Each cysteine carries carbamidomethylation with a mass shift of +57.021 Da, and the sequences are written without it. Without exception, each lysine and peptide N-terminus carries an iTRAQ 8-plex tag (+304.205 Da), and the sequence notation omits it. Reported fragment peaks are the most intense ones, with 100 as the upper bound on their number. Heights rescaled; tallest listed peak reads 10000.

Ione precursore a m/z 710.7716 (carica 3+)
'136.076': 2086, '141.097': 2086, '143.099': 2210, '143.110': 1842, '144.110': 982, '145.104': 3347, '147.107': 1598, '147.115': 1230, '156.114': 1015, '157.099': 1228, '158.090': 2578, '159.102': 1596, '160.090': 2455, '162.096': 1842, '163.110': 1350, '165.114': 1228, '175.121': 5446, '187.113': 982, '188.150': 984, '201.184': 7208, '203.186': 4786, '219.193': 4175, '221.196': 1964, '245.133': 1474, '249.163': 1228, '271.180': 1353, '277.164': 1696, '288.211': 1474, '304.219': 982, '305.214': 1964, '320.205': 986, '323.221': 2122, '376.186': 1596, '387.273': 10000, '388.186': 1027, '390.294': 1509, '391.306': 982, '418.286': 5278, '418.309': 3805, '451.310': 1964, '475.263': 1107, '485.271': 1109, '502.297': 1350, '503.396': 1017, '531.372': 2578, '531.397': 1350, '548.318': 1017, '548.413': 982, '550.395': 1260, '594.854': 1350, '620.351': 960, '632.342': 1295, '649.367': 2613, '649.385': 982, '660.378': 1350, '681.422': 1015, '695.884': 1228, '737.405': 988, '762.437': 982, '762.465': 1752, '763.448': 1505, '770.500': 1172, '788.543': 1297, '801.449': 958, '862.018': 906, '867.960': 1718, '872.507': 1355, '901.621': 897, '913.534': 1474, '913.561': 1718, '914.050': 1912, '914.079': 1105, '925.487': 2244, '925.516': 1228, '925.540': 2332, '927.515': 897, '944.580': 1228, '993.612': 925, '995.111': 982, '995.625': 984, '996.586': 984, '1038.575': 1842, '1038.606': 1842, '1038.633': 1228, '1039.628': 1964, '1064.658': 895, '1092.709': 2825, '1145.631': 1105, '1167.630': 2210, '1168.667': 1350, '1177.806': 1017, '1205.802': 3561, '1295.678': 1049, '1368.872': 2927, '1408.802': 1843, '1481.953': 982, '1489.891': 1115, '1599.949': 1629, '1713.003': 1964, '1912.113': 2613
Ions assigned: 175.121 -> y1, 387.273 -> y3, 502.297 -> y4, 649.367 -> y5, 762.437 -> y6, 925.516 -> y7, 1038.606 -> y8, 1167.630 -> y9, 1599.949 -> y10, 1713.003 -> y11, 531.372 -> b2, 1092.709 -> b4, 1205.802 -> b5, 1368.872 -> b6, 1481.953 -> b7, 158.090 -> y1-NH3, 271.180 -> y2-NH3, 485.271 -> y4-NH3, 632.342 -> y5-NH3, 913.561 -> b10-NH3 2+, 390.294 -> a1, 503.396 -> a2, 1177.806 -> a5, 376.186 -> internal LFD, 136.076 -> imm(Y), 305.214 -> cleaved tag
Possible sequences:
#1 LLKELYLFDVLR (confidence 99%)
Mods: only the fixed ones
Molecular formula: C88[13C]14H168N22[15N]2O24
Calculated mass: 2129.3074 Da
Bonds covered: 10 of 11
Protein's organism: Mus musculus
Measured neutral mass: 2129.293 Da

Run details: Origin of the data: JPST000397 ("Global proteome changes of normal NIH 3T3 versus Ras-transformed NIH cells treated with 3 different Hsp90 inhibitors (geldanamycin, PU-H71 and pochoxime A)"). Source organism: Mus musculus. Sample conditions: material: cultured fibroblast cells; time: 24 h treatment; medium: DMEM with 10% fetal bovine serum; mixed in run: normal NIH-3T3 and Ras-transformed NIH-3T3 cells treated with vehicle (DMSO), geldanamycin, PU-H71 or pochoxime A. The protease used was trypsin. Instrument used: TripleTOF 5600.